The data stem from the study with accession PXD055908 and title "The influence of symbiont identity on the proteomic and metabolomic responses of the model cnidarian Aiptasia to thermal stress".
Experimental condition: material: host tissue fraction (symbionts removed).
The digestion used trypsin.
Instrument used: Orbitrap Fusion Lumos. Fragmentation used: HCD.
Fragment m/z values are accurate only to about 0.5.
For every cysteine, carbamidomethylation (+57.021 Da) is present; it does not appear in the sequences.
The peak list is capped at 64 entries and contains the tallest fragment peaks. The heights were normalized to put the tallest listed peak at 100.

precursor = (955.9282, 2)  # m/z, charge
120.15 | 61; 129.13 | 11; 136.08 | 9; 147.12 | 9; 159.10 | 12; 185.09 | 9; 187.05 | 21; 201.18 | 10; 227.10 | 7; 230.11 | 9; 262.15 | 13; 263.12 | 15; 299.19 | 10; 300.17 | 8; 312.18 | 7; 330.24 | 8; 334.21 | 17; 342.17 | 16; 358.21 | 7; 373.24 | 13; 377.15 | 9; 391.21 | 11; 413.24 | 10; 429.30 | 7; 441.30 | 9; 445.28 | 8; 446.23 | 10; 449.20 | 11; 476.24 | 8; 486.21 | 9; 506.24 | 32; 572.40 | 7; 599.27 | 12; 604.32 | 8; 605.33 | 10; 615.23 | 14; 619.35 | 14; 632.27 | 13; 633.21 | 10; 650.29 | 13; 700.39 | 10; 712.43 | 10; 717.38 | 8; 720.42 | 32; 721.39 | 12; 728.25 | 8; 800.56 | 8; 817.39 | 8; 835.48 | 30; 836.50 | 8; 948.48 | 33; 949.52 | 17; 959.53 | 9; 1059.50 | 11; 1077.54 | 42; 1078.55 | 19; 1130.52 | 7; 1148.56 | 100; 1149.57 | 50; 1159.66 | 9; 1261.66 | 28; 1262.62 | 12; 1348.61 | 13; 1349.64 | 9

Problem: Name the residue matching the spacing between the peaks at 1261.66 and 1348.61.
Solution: A difference of 86.95 is observed; it matches serine (S), residue mass 87.03.

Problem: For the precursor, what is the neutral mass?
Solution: Evaluating 2 × (m/z − 1.00728) gives 1909.842 Da.

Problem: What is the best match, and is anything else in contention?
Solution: {"DAFDNSIAELDTLDEDK": 0.99}

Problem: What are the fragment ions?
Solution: F immonium 120.15 | y1-18 129.13 | y1 147.12 | a2 159.10 | b2 187.05 | y2 262.15 | b3 334.21 | y3-18 373.24 | y3 391.21 | b4 449.20 | y4 506.24 | y5 619.35 | b6-18 632.27 | b6 650.29 | y6 720.42 | y6 iso1 721.39 | y7 835.48 | y7 iso1 836.50 | y8 948.48 | y8 iso1 949.52 | b10-17 or y9-18 1059.50 | y9 1077.54 | y9 iso1 1078.55 | y10-18 1130.52 | y10 1148.56 | y10 iso1 1149.57 | y11 1261.66 | y11 iso1 1262.62 | y12 1348.61 | y12 iso1 1349.64